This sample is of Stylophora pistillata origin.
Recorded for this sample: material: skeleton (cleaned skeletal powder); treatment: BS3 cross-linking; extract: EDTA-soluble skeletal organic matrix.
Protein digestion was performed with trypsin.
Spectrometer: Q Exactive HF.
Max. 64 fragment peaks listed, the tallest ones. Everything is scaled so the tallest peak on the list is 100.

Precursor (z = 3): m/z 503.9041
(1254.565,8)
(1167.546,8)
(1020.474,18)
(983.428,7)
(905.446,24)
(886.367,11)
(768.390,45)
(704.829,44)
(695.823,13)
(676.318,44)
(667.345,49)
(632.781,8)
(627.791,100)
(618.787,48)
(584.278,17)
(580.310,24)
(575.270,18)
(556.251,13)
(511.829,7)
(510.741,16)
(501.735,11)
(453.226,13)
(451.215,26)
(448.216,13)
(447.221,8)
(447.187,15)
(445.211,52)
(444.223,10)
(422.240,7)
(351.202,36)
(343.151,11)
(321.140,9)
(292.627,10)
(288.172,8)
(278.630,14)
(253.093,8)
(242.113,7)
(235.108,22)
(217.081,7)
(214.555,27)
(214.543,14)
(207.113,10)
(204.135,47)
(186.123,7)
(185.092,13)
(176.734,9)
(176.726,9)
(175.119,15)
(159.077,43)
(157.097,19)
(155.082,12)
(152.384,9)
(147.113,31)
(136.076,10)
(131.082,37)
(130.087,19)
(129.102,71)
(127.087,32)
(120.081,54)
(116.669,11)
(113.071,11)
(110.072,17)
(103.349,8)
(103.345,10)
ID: TGPSFDHTSGTAFGK
Estimated probability: 99%
Error: +0.6 ppm; Intensity explained: 77%; Bond coverage: 13 of 14; Protein match: MAM and LDL-receptor class A domain-containing protein 1 (MALRD1, A0A2B4S394); Position in protein: 4902-4916; Organism: Stylophora pistillata
Fragment matches: y1 147.113, y2 204.135, y3 351.202, y4 422.240, y6 580.310, y7 667.345, y8 768.390, y9 905.446, y9 2+ 453.226, y10 1020.474, y10 2+ 510.741, y11 1167.546, y11 2+ 584.278, y12 1254.565, y12 2+ 627.791, y13 2+ 676.318, y13 3+ 451.215, y14 2+ 704.829, b2 159.077, y1-H2O 129.102, y1-NH3 130.087, y2-H2O 186.123, y9-H2O 2+ 444.223, y10-H2O 2+ 501.735, y11-H2O 2+ 575.270, y12-H2O 2+ 618.787, y14-H2O 2+ 695.823, a2 131.082, int. GP-CO 127.087, int. GP 155.082, int. PS-CO 157.097, int. PS 185.092, int. SF-CO 207.113, int. SF 235.108, int. GPS 242.113, int. DH 253.093, int. PSFD 447.187, H immonium 110.072, F immonium 120.081